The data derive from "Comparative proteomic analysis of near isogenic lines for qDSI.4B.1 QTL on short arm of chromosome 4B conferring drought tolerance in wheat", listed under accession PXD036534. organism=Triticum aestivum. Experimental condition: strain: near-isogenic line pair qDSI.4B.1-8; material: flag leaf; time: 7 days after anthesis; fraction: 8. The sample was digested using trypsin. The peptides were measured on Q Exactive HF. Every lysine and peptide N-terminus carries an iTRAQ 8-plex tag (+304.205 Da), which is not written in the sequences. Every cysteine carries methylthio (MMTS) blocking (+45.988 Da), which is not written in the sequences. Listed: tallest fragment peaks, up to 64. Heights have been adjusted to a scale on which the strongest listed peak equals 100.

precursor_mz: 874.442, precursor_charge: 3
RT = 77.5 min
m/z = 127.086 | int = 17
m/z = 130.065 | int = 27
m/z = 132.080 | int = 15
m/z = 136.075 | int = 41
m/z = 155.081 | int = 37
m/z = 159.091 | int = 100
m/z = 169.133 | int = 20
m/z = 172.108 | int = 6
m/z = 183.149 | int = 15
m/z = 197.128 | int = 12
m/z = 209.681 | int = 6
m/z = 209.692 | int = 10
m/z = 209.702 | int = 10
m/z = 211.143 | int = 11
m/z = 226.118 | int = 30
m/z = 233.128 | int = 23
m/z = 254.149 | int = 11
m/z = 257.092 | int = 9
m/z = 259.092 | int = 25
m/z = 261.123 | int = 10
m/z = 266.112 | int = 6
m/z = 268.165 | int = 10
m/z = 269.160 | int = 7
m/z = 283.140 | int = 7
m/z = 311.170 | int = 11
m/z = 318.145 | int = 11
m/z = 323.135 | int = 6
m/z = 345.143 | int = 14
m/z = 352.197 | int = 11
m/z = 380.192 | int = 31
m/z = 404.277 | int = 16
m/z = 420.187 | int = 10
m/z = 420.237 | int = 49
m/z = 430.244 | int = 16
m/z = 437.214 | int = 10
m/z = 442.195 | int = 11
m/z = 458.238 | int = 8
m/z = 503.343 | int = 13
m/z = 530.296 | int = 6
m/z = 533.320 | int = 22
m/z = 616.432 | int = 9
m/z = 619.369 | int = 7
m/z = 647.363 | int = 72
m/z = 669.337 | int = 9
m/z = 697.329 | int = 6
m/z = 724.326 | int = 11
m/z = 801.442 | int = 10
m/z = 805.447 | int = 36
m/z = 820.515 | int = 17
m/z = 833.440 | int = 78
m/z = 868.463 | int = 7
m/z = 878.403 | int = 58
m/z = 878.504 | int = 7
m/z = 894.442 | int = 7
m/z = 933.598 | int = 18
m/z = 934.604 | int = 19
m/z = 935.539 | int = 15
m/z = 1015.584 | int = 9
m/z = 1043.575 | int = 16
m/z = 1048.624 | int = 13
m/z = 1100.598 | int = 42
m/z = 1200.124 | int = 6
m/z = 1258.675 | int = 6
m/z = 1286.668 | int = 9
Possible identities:
  DINWPLGWPVGGFPGPQGPYY 0.99
Modifications: only the fixed ones; Elemental formula: C121[13C]7H173N28[15N]O31; Calculated mass: 2620.3057 Da; Explained intensity: 71%; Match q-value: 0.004; Precursor neutral mass: 2620.304 Da; Residues the ladder does not order: P5-L6, P9-F13, P14-G15, P16-G18
Peak identities: 127.09 int(PG-CO), 136.08 immonium Y, 155.08 int(PG), 159.09 immonium W, 169.13 int(PV-CO), 183.15 int(PL-CO), 197.13 int(PV), 211.14 int(PL), 226.12 int(PQ), 233.13 int(PY-CO), 254.15 int(PVG), 261.12 int(PY), 268.17 int(PLG), 283.14 int(GPQ), 311.17 int(PVGG), 318.15 int(GPY), 345.14 y2, 380.19 int(PGPQ), 420.24 b1, 437.21 int(PGPQG), 442.20 y3, 458.24 int(PVGGF), 533.32 b2, 619.37 a3, 647.36 b3, 724.33 y6, 805.45 a4, 833.44 b4, 878.40 y8, 1015.58 a6, 1043.58 b6, 1100.60 b7, 1258.68 a8, 1286.67 b8